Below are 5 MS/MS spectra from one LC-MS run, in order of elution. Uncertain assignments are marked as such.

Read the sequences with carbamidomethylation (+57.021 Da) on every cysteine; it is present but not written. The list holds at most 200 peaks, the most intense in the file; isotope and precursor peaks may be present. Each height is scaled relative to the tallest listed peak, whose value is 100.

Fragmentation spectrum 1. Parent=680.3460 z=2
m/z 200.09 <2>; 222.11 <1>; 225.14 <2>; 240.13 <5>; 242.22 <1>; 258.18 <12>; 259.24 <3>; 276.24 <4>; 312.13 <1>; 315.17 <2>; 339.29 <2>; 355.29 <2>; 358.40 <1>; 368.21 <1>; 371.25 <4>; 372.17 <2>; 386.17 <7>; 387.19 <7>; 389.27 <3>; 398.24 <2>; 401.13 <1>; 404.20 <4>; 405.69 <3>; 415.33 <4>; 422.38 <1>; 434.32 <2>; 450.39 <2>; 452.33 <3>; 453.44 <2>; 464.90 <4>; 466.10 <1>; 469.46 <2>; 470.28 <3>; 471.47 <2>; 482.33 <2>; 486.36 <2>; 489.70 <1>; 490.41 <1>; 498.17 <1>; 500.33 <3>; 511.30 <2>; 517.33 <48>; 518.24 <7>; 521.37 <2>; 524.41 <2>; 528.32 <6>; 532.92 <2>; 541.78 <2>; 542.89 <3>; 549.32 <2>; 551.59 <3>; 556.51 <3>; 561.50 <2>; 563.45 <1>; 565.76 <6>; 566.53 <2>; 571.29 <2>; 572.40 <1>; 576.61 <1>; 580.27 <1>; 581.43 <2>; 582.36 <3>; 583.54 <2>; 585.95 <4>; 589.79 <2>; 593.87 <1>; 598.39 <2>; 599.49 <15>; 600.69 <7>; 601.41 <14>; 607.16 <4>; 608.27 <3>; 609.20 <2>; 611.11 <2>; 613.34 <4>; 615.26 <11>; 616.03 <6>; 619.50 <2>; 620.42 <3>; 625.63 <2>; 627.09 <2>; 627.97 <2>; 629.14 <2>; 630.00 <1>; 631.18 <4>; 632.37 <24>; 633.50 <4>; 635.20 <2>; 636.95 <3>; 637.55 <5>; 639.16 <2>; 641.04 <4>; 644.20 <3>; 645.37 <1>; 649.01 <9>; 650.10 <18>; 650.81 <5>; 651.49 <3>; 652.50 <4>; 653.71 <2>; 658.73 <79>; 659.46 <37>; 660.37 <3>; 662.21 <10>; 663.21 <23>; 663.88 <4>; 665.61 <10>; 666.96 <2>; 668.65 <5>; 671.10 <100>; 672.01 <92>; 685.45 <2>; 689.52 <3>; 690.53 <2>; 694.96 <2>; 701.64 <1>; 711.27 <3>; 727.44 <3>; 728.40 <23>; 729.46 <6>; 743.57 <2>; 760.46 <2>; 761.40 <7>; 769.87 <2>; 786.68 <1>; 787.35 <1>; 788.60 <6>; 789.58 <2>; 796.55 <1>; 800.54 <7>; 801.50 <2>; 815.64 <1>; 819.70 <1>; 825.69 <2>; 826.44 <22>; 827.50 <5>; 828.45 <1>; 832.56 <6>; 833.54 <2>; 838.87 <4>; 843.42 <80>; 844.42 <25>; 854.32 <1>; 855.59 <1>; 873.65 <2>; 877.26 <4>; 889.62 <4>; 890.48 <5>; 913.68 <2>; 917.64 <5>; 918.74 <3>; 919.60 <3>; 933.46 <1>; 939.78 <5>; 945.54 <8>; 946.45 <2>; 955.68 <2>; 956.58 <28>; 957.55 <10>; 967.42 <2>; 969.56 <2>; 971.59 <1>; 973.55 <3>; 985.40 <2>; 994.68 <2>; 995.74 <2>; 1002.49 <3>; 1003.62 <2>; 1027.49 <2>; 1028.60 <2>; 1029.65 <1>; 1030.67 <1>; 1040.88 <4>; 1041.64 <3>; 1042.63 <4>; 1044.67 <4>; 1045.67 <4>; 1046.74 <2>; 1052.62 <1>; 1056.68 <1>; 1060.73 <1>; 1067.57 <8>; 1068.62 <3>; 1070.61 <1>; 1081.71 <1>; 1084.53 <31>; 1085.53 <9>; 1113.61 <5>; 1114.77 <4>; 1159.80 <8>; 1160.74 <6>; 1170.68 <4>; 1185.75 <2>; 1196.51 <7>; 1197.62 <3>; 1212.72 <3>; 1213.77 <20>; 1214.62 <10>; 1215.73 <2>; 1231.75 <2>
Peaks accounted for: y2 276.24; y3 404.20; y4 517.33; y5 632.37; y6 761.40; y8 945.54; b3 415.33; b4 528.32; b6 728.40; b7 843.42; b8 956.58; b9 1084.53; b10 1213.77; y2-H2O 258.18; y5-NH3 615.26; b3-NH3 398.24; b4-NH3 511.30; b5-NH3 582.36; b7-NH3 826.44; b9-NH3 1067.57; b5 or y10-H2O++ 599.49; precursor-H2O++ 671.10; y4 isotope 518.24; y5 isotope 633.50; b6 isotope 729.46; b7-NH3 isotope 827.50; b7 isotope 844.42; y8 isotope 946.45; b8 isotope 957.55; b9-NH3 isotope 1068.62; b9 isotope 1085.53; b10 isotope 1214.62
Ranking: {"(carb)-TNRLAEDIQEK": "strong, 85%"}
Chemical formula: C55H94N18O22 | Calculated monoisotopic mass: 1358.6790 Da

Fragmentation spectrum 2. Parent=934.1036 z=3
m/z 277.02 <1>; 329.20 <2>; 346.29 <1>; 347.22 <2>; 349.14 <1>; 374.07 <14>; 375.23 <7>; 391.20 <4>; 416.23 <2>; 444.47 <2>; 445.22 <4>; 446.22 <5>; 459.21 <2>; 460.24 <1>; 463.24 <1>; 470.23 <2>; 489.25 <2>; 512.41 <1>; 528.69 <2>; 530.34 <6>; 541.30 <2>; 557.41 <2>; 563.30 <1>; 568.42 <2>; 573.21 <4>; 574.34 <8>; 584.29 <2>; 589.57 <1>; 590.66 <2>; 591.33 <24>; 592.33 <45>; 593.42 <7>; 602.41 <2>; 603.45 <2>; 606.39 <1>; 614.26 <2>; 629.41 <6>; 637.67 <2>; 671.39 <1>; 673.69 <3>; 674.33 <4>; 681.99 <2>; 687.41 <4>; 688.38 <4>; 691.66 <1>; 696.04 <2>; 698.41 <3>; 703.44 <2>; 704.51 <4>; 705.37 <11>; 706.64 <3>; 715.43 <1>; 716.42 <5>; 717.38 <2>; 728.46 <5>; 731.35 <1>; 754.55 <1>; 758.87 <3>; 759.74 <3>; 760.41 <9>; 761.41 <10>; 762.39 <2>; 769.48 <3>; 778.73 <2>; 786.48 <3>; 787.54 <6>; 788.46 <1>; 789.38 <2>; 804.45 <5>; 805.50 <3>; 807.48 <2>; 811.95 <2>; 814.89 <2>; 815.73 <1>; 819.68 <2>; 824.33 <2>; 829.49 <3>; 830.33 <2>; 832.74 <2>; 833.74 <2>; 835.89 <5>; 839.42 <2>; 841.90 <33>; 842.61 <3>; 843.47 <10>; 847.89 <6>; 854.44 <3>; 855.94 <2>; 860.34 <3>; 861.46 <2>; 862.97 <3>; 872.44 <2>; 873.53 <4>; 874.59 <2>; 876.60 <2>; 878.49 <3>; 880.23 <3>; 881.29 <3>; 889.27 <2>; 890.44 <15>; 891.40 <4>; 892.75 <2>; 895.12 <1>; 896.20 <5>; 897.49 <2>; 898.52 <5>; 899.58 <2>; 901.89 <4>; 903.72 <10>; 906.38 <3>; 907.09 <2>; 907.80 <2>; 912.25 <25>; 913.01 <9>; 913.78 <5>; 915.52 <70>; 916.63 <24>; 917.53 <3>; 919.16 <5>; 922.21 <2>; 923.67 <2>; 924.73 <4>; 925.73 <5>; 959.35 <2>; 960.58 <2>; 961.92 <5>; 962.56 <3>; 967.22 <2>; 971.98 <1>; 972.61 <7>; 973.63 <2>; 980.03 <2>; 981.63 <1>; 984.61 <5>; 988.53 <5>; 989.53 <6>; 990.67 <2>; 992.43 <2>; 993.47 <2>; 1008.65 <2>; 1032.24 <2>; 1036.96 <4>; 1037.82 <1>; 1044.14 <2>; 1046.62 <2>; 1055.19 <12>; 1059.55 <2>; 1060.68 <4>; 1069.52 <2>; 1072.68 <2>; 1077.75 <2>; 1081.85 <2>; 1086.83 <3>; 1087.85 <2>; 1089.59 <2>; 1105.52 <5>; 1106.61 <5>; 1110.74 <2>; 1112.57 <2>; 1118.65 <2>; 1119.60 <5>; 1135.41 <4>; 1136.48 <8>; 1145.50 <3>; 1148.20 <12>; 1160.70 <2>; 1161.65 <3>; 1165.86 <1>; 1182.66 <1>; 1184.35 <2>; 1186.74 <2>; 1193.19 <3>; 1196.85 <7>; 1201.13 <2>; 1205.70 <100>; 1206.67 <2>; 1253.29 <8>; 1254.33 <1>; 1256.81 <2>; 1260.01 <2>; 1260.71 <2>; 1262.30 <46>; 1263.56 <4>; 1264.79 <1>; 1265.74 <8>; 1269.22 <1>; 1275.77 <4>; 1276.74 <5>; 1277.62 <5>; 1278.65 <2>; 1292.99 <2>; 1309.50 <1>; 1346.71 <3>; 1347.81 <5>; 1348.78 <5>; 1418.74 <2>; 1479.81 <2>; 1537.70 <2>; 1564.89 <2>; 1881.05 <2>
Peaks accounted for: y4 416.23; y5 530.34; y6 629.41; y7 728.46; y8 843.47; y9 972.61; y11 1263.56; y15++ 847.89; y16++ 912.25; y17++ 961.92; y18++ 1055.19; y19++ 1119.60; y20++ 1148.20; y21++ 1205.70; y22++ 1262.30; y22+++ 841.90; b3 391.20; b7 878.49; b9 1106.61; b13 1537.70; b13++ 769.48; b17++ 1036.96; b19++ 1136.48; y16-H2O++ 903.72; b3-NH3 374.07; b7-H2O 860.34; b13-H2O++ 760.41; y23-H2O+++ or y23-NH3+++ 890.44; y9 isotope 973.63
Ranking: {"NYIN(deam)GEWVESKTDQYEDVVNPATK": "strong, 95%"}
Chemical formula: C123H182N30O45 | Calculated monoisotopic mass: 2799.2875 Da

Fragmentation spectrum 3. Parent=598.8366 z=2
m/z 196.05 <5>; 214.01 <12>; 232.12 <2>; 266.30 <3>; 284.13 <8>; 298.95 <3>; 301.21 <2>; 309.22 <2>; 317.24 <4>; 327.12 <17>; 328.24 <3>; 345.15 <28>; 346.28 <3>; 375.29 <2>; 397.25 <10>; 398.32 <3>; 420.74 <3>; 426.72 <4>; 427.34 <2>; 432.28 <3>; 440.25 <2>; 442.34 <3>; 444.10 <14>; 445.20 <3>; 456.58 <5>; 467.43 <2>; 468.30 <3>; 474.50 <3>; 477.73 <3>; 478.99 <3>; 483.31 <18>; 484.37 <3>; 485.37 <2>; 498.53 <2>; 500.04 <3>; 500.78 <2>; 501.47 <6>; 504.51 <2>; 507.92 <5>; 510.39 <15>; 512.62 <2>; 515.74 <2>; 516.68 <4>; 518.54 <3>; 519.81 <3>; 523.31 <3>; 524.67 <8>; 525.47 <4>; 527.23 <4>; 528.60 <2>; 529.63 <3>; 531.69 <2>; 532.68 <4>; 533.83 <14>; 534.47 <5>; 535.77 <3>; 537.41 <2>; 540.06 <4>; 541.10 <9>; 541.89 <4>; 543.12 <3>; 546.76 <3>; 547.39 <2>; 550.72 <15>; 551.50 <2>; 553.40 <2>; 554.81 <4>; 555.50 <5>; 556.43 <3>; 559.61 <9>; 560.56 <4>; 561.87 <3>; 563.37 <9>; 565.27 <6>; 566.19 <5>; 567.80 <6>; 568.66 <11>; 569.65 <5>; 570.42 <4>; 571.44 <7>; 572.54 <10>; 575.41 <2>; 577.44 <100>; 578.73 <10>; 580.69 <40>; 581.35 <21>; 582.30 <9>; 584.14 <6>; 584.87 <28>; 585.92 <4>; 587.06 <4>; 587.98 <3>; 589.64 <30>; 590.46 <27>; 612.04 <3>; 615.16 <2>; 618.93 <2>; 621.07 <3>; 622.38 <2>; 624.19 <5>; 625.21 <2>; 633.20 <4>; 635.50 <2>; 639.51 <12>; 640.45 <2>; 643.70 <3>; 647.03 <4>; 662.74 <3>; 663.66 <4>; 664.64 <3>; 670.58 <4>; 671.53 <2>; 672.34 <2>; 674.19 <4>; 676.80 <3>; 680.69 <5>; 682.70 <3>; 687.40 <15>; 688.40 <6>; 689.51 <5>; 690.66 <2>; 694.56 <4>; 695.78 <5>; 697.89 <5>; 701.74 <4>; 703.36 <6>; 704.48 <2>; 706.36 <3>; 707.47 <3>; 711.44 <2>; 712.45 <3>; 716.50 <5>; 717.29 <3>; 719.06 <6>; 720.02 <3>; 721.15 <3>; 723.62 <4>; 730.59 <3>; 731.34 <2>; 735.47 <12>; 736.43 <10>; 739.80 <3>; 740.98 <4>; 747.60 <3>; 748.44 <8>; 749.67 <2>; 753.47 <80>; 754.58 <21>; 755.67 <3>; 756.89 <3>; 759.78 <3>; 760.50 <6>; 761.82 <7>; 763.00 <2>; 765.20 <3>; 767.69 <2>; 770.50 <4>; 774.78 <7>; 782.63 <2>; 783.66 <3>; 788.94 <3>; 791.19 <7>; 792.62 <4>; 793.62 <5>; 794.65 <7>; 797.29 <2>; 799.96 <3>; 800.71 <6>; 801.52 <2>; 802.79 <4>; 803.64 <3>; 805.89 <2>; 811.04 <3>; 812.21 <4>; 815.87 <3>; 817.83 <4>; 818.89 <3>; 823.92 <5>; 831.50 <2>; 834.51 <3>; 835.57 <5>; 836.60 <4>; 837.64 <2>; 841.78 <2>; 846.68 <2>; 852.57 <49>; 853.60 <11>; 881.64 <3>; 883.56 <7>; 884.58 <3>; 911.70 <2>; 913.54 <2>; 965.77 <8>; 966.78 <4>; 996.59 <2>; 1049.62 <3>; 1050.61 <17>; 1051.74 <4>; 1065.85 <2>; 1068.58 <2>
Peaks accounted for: y2 284.13; y3 397.25; y4 510.39; y5 639.51; y6 753.47; y7 852.57; y8++ 483.31; y9++ 533.83; b2 232.12; b3 345.15; b6 687.40; b8 913.54; b9 1050.61; y6-H2O 735.47; b3-H2O 327.12; a3 317.24; y3 isotope 398.32; y5 isotope 640.45; b6 isotope 688.40; y6 isotope 754.58; y7 isotope 853.60; b9 isotope 1051.74
Ranking: {"(carb)-STLVNEILHK": "strong, 85%"}
Chemical formula: C52H89N15O17 | Calculated monoisotopic mass: 1195.6561 Da

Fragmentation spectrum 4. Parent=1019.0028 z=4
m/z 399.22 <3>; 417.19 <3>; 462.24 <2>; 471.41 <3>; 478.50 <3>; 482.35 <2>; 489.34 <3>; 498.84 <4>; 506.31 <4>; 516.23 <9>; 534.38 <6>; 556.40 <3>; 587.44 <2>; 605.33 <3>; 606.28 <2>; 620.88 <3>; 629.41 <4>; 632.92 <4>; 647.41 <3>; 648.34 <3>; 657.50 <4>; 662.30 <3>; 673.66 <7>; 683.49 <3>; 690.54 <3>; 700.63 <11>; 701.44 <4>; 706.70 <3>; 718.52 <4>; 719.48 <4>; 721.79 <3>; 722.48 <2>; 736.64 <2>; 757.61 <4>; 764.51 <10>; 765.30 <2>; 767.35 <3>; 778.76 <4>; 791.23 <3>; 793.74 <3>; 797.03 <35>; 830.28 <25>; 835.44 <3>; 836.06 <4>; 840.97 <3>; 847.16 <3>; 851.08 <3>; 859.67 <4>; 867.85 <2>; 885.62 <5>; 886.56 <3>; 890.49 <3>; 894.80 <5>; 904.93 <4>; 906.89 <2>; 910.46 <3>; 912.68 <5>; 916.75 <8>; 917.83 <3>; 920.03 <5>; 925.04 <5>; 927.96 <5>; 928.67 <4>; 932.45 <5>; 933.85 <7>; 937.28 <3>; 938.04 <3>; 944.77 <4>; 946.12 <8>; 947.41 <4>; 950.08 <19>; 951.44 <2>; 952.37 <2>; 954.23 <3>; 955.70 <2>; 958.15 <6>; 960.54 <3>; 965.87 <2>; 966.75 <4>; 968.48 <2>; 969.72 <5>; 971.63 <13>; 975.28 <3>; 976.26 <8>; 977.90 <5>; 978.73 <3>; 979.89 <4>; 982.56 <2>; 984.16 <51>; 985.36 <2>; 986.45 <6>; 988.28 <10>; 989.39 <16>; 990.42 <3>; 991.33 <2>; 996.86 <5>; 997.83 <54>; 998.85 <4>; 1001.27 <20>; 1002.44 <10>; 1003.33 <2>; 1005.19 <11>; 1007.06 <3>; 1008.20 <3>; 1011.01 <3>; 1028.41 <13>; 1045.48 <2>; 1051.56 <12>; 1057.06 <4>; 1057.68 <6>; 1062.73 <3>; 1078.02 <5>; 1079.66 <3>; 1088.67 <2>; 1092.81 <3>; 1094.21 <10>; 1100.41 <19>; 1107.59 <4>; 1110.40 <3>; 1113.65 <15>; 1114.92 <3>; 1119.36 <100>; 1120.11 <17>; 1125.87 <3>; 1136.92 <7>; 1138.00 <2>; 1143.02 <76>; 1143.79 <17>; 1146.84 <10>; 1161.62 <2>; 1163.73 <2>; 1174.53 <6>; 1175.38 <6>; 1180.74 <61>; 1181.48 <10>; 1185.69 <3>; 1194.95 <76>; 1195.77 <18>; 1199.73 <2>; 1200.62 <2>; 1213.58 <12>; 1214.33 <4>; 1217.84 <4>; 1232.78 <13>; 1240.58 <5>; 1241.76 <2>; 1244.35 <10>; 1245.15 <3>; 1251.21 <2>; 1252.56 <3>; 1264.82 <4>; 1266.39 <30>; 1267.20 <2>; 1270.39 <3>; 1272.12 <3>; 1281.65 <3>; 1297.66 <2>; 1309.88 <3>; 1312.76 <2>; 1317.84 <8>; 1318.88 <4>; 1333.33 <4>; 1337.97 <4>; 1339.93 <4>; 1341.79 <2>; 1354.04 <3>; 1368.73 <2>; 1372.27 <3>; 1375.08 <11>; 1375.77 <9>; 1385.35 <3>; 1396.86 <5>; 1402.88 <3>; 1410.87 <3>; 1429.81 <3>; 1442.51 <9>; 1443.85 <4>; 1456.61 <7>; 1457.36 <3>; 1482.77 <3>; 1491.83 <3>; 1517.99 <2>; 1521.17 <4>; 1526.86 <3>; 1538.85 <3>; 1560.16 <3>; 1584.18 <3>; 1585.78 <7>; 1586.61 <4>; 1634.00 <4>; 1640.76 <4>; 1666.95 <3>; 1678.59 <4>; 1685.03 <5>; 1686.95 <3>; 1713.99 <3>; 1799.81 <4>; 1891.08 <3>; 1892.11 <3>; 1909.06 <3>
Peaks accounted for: y6 657.50; y11 1240.58; y13 1442.51; y19++ 1028.41; y21++ 1146.84; y22++ 1194.95; y22+++ 797.03; y23+++ 830.28; y25++ 1375.08; y26+++ 971.63; y30+++ 1119.36; y31+++ 1143.02; y32+++ 1180.74; y33+++ 1213.58; y34+++ 1232.78; b5 534.38; b6 647.41; b11 1161.62; b14 1585.78; b5-H2O 516.23; y29+++ or b20-H2O++ 1100.41; y11 isotope 1241.76; b14 isotope 1586.61
Ranking: {"LYTGVLAGEQEYNFVPHVTVGQN(deam)LSDDEHSDVLGQLK": "moderate, 75%", "LYTGVLAGEQEYNFVPHVTVGQ(deam)NLSDDEHSDVLGQLK": "very weak, 10%"}
Localization is not certain.

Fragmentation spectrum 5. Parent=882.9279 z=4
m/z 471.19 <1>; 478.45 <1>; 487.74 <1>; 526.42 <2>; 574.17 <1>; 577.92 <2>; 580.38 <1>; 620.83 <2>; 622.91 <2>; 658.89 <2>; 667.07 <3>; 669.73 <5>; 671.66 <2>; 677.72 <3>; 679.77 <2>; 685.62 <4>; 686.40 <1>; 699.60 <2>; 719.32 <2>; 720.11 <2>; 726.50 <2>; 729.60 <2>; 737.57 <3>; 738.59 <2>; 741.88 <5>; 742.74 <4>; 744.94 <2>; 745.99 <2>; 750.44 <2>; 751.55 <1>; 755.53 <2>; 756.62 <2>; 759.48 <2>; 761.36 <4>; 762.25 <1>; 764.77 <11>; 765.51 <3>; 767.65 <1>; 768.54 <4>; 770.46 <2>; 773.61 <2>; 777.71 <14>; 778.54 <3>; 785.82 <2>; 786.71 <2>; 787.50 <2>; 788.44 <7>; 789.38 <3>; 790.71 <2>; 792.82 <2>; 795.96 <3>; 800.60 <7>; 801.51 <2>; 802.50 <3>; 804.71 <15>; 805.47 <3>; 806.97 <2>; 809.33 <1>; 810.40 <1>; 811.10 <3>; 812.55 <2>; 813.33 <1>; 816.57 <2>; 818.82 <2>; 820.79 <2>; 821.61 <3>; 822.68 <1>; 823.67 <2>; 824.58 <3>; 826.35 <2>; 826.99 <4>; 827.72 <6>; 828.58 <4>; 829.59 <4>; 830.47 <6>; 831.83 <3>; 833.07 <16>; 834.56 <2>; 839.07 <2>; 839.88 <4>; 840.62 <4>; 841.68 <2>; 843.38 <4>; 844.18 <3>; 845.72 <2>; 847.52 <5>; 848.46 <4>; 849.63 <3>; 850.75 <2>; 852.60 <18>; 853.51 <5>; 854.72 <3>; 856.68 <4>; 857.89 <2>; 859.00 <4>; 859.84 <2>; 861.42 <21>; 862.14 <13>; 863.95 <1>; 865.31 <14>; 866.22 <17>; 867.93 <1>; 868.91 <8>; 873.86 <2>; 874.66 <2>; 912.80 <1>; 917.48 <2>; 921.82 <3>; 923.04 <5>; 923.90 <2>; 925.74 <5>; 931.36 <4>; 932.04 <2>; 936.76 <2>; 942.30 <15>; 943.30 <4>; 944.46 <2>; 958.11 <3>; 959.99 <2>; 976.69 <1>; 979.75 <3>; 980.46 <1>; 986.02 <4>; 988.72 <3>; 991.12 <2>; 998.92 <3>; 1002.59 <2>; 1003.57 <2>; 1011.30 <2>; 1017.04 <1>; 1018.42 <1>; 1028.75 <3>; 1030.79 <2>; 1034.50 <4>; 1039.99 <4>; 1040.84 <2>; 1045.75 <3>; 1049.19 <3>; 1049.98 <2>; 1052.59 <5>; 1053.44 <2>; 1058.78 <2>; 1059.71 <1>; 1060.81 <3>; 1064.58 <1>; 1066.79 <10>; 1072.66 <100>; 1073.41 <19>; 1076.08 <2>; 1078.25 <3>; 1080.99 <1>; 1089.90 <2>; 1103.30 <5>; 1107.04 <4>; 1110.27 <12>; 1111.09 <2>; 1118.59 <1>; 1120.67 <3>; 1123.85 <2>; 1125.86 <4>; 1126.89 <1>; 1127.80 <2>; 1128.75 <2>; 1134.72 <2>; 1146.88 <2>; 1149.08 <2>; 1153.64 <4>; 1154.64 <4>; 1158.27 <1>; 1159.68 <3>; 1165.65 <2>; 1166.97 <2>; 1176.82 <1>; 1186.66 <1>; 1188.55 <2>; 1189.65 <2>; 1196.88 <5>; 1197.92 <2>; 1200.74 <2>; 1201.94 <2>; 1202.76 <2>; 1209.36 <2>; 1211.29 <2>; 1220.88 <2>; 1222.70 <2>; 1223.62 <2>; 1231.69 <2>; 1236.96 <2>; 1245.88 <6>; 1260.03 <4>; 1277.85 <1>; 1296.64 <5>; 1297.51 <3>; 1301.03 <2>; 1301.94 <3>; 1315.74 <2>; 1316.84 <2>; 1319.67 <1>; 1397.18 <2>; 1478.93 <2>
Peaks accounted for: y14++ 777.71; y17++ 942.30; y28+++ 1072.66; y29+++ 1110.27; b10 1153.64; b10 isotope 1154.64
Ranking: {"AELPYYSLTDYDTLTEVALEN(deam)GNIHSDDLKK": "weak, 50%", "AELPYYSLTDYDTLTEVALENGN(deam)IHSDDLKK": "very weak, 15%"}
Localization is not certain.

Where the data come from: In terms of species, the sample is from Bacillus subtilis subsp. subtilis str. 168. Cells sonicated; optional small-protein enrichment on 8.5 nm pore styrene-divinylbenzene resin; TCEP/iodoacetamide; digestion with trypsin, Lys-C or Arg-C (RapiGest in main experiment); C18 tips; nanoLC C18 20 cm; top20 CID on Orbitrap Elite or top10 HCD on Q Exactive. Conditions of this sample: strain: 168 trp+; material: cells; extract: Lys-C digest; method: LTQ Orbitrap Elite, CID. Digestion enzyme: trypsin. Fragmentation technique: CID. Expect fragment mass errors of up to 0.5 m/z.